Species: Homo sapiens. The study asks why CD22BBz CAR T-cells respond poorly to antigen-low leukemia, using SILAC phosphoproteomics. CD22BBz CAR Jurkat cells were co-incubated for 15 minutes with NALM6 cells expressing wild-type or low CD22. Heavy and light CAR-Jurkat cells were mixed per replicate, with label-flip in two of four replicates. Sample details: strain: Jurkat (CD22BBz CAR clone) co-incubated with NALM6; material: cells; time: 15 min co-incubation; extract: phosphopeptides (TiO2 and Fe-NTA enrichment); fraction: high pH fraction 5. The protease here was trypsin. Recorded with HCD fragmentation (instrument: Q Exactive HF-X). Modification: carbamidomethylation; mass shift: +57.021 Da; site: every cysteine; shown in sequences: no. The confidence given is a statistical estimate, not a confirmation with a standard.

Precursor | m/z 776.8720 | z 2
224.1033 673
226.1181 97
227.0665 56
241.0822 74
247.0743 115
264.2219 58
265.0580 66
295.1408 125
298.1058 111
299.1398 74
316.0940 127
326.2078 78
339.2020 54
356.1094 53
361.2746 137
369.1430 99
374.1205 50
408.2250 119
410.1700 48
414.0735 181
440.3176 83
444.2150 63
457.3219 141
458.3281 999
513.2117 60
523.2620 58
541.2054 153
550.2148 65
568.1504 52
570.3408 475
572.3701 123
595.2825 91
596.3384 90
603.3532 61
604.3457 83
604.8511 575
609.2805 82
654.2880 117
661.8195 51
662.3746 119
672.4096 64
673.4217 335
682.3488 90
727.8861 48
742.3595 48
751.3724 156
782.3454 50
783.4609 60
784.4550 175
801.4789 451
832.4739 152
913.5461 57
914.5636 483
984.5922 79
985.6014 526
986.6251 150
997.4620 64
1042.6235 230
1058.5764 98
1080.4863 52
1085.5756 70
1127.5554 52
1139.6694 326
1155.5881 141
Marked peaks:
- y2 +LK[+4.0251], 264.2219
- y3 +P, 361.2746
- y4 +P, 458.3281
- y5 +N, 572.3701
- y6 +T, 673.4217
- y7 +Q, 801.4789
- y8 +L, 914.5636
- y9 +A, 985.6014
- y10 +G, 1042.6235
- y11 +P, 1139.6694
- y11++, 570.3408
- b2 +MD, 247.0743
- b3 +S[+79.9663], 414.0735
- b5 +PG, 568.1504
- y4-H2O, 440.3176
- y7-H2O, 783.4609
- y7-NH3, 784.4550
- y12-H3PO4++, 604.8511
- y13-H3PO4++, 662.3746
- b3-H3PO4, 316.0940
- b6-H3PO4, 541.2054
- b7-H3PO4, 654.2880
- b8-H3PO4, 782.3454
- prec-H3PO4++, 727.8861
- internal PGA, 226.1181
- internal S[+79.9663]P, 265.0580
- internal PGAL, 339.2020
Best candidate: MDS[+79.9663]PGALQTNPPLK[+4.0251]
Confidence in the match: 99%
Runners-up: none found
Modified residues: phosphorylation on S3 and a SILAC label on K14
Formula: C63H102[2H]4N17O24PS
Monoisotopic mass: 1551.7306 Da
Precursor error: -0.7 ppm
Matched intensity: 63%
Bonds covered: 11 of 13
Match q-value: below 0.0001
Protein: TNF receptor-associated factor 3 (TRAF3, Q13114)
Location: 7-20
Organism: Homo sapiens
Precursor neutral mass: 1551.729 Da